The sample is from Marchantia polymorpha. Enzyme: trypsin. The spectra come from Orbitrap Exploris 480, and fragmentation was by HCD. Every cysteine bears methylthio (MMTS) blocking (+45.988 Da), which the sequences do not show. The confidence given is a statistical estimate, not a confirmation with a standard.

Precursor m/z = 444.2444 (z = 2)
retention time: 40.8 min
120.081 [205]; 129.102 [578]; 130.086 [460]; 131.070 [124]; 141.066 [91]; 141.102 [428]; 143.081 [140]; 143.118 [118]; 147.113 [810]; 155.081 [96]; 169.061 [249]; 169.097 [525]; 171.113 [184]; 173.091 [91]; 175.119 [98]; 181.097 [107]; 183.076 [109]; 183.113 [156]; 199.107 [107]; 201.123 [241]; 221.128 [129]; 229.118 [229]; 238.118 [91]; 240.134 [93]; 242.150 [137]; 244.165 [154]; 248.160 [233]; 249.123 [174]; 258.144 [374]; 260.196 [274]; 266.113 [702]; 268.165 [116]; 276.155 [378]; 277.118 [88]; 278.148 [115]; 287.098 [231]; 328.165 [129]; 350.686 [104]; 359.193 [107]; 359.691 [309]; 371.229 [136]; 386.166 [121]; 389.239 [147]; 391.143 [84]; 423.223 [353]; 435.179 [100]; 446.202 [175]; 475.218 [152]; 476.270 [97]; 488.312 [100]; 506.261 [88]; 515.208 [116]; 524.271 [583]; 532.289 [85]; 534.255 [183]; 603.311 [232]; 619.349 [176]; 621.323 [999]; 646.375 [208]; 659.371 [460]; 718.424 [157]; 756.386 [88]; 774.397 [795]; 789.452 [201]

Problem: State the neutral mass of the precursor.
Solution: 886.474 Da, which is the difference m/z − 1.00728 multiplied by 2.

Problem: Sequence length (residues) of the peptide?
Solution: It has 8 residues.

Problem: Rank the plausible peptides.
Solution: IDGNVELK (99%)

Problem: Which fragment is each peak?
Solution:
129.102 y_1-H2O
130.086 y_1-NH3
147.113 y_1
201.123 a_2
229.118 b_2
258.144 a_3
260.196 y_2
287.098 int. DGN
371.229 y_3-H2O
386.166 int. DGNV
389.239 y_3
488.312 y_4
659.371 y_6
756.386 y_7-H2O
774.397 y_7

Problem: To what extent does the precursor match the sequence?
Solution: Error -2.0 ppm vs. calculated m/z 444.2453.

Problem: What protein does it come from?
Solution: Uncharacterized protein (AXG93_4689s1230, A0A176WKF0), residues 1095 to 1102 (shared; other genes: 3).